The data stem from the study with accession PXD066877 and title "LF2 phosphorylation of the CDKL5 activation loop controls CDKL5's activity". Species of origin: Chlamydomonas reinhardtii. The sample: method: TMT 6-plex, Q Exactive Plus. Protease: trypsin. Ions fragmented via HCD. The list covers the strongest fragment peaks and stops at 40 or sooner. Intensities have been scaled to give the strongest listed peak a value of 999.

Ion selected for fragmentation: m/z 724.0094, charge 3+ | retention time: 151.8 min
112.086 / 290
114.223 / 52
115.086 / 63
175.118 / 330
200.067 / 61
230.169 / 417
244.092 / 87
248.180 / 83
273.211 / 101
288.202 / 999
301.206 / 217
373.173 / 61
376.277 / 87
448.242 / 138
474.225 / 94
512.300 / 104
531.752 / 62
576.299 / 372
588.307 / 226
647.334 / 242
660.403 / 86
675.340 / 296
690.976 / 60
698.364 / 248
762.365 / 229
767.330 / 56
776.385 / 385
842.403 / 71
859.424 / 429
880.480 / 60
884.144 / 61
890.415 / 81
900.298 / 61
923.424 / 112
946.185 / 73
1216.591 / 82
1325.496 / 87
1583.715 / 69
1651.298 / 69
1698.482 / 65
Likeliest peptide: [TMT6plex]-AM[Oxidation]QADQGGGSVM[Oxidation]TSGQDIR
Confidence: high
Mods: a TMT 6/10/11-plex tag on the N-terminus, oxidation on M2 and oxidation on M12
Molecular formula: C82[13C]4H145N26[15N]O34S2
Precursor error: +3.2 ppm
Matched intensity: 80%
From protein: Uncharacterized protein (CHLRE_09g395769v5, A0A2K3DEL0)
Residues: 298-316
Species: Chlamydomonas reinhardtii
Precursor neutral mass: 2169.006 Da
Stretches of unproven order: G7-V11, G15-D17
Interpreted peaks:
288.202	y2
859.424	y8-CH4SO
230.169	cleaved tag
776.385	y7
576.299	b3
175.118	y1
675.340	y6
112.086	immonium R-NH3
698.364	b5-CH4SO
647.334	b4
762.365	b5
588.307	y5
301.206	b1
448.242	b2
923.424	y8
512.300	b3-CH4SO
273.211	a1
244.092	int(DQ)
1216.591	y13-CH4SO
890.415	b6